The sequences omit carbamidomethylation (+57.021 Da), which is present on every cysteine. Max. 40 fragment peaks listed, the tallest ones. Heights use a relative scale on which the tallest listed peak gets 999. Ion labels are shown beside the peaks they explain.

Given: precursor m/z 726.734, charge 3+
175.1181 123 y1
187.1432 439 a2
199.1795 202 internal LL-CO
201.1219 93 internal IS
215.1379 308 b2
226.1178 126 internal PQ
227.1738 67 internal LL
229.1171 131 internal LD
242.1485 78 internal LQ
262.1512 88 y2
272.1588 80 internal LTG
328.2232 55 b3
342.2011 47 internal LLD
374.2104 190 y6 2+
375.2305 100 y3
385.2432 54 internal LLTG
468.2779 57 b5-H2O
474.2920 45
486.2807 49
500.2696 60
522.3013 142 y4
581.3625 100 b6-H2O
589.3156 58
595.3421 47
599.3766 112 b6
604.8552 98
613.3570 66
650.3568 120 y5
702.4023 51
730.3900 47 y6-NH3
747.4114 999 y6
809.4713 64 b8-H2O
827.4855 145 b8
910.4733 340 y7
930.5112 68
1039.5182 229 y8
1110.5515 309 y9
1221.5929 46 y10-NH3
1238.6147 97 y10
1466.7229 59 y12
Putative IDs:
1. TLLTGLLDLQAQ[Deamidated]YPQFISR (0.99)
Formula: C100H160N24O30
Theoretical neutral mass: 2177.1732 Da
Explained intensity: 90%
Bonds covered: 15 of 18
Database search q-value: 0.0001
Protein: 4-aminobutyrate aminotransferase, mitochondrial (Abat, P61922)
Position in protein: 414-432
Measured neutral mass: 2177.180 Da
Residues whose order the peaks leave open: T1-L2, T4-L6

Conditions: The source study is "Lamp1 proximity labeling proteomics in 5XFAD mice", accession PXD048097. Material from Mus musculus was analysed. Recorded for this sample: treatment: proximity labeling with Lamp1 bait. Protease for the digest: trypsin. The fragmentation method was HCD, and the measurements were made on Q Exactive.